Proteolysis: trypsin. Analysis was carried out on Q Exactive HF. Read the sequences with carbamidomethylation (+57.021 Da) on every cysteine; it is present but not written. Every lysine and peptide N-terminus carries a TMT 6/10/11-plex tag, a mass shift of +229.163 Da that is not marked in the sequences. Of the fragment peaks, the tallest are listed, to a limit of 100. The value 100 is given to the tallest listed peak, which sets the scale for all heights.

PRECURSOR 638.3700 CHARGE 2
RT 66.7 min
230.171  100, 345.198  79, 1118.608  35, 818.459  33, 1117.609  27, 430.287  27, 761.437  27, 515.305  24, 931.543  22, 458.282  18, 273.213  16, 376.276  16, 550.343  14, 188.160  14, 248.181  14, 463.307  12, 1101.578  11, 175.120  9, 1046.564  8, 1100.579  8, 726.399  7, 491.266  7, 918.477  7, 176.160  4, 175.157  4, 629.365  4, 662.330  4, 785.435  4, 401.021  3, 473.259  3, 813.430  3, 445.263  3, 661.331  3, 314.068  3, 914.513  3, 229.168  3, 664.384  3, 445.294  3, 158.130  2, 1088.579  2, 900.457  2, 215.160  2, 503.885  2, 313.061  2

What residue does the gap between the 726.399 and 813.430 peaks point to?
The separation is 87.031, consistent with serine (S) at residue mass 87.032.

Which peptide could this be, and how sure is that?
DLGPNSSK
Match confidence: 99%
Other contenders: none in contention

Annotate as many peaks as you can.
230.171  tag ion
345.198  b1
376.276  y1
430.287  a2
445.294  y2-H2O
458.282  b2
463.307  y2
515.305  b3
550.343  y3
629.365  p-H2O++
664.384  y4
726.399  b5
761.437  y5
785.435  a6
813.430  b6
818.459  y6
900.457  b7
914.513  y7-NH3
931.543  y7